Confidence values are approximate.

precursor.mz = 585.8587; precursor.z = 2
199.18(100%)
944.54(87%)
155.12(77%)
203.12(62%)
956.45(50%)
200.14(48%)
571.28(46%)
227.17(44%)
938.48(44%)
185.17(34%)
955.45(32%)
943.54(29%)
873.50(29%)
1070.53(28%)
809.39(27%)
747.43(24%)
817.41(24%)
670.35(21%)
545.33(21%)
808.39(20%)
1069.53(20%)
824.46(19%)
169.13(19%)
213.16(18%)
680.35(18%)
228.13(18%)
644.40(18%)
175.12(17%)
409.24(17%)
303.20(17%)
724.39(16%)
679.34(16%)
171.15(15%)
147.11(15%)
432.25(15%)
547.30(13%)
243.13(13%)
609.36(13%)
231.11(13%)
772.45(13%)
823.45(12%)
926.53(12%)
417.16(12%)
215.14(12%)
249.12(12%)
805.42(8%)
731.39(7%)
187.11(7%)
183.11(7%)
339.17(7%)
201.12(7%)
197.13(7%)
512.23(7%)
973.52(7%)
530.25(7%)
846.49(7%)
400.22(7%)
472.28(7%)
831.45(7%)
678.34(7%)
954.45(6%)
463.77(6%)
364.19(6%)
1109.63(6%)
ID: LIATQVLEVGK [99%]
Explained intensity: 30%
Cleavages seen: 8 of 10
Measured neutral mass: 1169.703 Da
Residues whose order the peaks leave open: V9-G10
Peaks accounted for: 147.11 (y1) | 303.20 (y3) | 432.25 (y4) | 545.33 (y5) | 644.40 (y6) | 772.45 (y7) | 873.50 (y8) | 944.54 (y9) | 227.17 (b2) | 187.11 (y2-NH3) | 926.53 (y9-H2O) | 463.77 (y9-H2O++) | 609.36 (b6-NH3) | 199.18 (a2) | 400.22 (int(ATQV))

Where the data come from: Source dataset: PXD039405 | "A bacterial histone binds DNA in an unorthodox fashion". The digesting enzyme was trypsin. The spectra were recorded with HCD fragmentation.